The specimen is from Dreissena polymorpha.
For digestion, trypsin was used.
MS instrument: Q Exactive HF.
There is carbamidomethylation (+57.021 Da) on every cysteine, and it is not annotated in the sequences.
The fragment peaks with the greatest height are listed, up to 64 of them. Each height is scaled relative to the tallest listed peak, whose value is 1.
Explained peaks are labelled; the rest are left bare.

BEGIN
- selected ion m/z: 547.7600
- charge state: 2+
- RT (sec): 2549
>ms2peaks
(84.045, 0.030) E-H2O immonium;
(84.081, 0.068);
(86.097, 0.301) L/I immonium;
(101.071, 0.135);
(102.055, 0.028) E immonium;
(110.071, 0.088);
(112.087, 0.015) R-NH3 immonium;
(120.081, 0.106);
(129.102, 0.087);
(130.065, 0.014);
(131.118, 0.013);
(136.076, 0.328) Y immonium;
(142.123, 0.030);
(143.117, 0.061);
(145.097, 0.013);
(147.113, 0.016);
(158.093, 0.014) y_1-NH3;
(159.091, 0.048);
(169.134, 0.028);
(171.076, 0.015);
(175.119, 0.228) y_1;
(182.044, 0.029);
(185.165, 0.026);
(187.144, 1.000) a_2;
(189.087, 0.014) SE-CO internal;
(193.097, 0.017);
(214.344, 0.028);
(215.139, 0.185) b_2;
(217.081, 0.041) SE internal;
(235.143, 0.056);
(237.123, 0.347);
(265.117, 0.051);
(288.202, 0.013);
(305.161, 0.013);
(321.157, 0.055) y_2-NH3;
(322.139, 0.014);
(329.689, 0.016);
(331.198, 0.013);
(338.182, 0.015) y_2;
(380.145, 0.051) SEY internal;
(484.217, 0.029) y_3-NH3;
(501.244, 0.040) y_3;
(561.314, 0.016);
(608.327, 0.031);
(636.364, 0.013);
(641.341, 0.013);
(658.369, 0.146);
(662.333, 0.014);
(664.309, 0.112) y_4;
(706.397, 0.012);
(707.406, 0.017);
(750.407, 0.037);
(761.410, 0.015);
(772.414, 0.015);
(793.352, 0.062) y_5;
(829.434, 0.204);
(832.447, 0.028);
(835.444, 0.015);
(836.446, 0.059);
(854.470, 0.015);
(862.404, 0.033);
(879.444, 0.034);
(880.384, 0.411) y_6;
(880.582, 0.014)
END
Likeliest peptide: TLSEYYYR
P(correct): 99%
Molecular formula: C51H71N11O16
Calculated mass: 1093.5080 Da
Precursor mass error: -2.4 ppm
Matched intensity: 59%
Species: Dreissena polymorpha
Observed mass: 1093.505 Da
Likely co-fragmented peptide: TYGNPCLLR, 2+, precursor 547.28. Ions: b_2 265.117, y_2 288.202, b_3 322.139, y_4 561.314, y_5 658.369, y_6 772.414, y_7 829.434